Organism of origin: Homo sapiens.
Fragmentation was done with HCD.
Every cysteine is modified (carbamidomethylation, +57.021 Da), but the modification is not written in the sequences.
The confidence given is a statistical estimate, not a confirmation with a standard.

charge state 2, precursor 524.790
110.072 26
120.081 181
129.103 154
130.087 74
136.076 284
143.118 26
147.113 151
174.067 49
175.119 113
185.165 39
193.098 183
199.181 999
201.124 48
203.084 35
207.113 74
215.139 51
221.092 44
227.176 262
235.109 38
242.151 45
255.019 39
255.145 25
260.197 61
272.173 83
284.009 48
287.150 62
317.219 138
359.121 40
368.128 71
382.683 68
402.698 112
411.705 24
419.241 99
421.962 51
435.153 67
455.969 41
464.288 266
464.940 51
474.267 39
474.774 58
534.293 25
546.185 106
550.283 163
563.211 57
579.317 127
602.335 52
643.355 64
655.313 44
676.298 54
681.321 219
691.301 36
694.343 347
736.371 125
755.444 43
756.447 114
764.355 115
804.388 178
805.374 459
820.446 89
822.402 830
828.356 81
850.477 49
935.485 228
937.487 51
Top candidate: LLQDDFGIK, probability 0.99
Modifications: none; Formula: C48H77N11O15; Theoretical neutral mass: 1047.5601 Da; Explained intensity: 59%; Taxon: Homo sapiens; Measured neutral mass: 1047.565 Da
Peaks accounted for:
120.081 → immonium F
129.103 → y1-H2O
130.087 → y1-NH3
147.113 → y1
199.181 → a2
227.176 → b2
242.151 → int. LQ
260.197 → y2
317.219 → y3
359.121 → int. QDD
402.698 → y7-H2O++
411.705 → y7++
435.153 → int. DDFG
464.288 → y4
579.317 → y5
694.343 → y6
804.388 → y7-H2O
805.374 → y7-NH3
822.402 → y7
935.485 → y8